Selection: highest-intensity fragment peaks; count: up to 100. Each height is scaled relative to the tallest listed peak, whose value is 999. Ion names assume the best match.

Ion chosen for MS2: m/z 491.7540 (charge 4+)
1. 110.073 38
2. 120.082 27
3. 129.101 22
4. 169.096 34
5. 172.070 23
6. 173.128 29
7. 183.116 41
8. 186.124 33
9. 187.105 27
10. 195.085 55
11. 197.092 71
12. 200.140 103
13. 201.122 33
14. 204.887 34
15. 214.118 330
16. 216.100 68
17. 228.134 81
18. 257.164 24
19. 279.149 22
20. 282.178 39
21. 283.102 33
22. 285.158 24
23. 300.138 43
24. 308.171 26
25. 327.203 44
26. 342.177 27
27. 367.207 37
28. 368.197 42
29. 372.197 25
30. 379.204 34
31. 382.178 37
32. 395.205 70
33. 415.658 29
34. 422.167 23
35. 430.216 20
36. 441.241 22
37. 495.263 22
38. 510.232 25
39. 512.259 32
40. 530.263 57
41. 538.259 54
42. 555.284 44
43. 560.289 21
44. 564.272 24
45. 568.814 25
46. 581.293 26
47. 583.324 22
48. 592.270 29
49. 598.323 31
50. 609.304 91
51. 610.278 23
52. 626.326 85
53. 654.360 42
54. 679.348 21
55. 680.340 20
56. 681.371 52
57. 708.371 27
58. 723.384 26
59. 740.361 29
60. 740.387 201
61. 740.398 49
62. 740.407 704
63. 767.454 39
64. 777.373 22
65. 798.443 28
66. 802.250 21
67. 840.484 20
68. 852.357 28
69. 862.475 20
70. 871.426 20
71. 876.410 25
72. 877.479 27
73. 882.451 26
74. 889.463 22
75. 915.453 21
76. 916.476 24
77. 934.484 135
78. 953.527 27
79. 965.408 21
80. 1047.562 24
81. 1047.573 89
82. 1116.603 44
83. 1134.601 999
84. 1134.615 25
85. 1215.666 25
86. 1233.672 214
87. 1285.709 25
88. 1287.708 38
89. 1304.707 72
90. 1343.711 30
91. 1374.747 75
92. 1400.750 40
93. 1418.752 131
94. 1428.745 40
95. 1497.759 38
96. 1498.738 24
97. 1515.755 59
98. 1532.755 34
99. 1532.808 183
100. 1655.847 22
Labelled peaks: no ion series assigned
Call: no reliable match
Observed mass: 1962.987 Da

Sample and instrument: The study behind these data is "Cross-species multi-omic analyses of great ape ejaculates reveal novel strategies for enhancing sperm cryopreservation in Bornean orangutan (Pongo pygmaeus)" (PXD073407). The study covers Pan troglodytes and Pongo pygmaeus. Protease for the digest: trypsin. Data were collected on Orbitrap Fusion.